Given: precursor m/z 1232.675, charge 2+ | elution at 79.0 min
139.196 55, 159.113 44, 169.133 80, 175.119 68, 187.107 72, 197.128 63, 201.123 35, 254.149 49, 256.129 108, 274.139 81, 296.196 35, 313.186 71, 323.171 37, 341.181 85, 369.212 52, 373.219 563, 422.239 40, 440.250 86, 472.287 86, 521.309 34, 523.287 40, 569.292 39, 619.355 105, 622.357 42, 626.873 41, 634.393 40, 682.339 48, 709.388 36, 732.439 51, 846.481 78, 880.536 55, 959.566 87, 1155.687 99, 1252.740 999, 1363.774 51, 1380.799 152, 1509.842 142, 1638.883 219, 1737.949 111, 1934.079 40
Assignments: a2 at 159.113, PV-CO internal at 169.133, y1 at 175.119, b2 at 187.107, PV internal at 197.128, SI internal at 201.123, GPV internal at 254.149, b3-H2O at 256.129, b3 at 274.139, PVV internal at 296.196, QPP internal at 323.171, SGPV internal at 341.181, b4-H2O at 369.212, y3 at 373.219, QPPV internal at 422.239, y4 at 472.287, PPVLN internal at 521.309, y5 at 619.355, y11++ at 626.873, PPVLNI internal at 634.393, PVVEEQ internal at 682.339, b8-H2O at 709.388, y6 at 732.439, y7 at 846.481, y8 at 959.566, y10 at 1155.687, y11 at 1252.740, y12-NH3 at 1363.774, y12 at 1380.799, y13 at 1509.842, y14 at 1638.883, y15 at 1737.949, y17 at 1934.079
Sequence: SVSISGPVVEEQPPVLNIFVPTR (prob. 99%)
Mods: none
Elemental formula: C112H182N28O34
Calculated mass: 2463.3373 Da
Intensity explained: 91%
Backbone bonds with an ion: 16 of 22
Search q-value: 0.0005
Precursor neutral mass: 2463.335 Da

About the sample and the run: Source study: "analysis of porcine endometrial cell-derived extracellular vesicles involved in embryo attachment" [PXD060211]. The sample comes from Sus scrofa domesticus. Sample details: strain: primary endometrial cells; material: extracellular vesicles from cell culture medium; medium: DMEM without fetal bovine serum. Peptides were produced with trypsin as the protease. Mass spectrometer used: Q Exactive.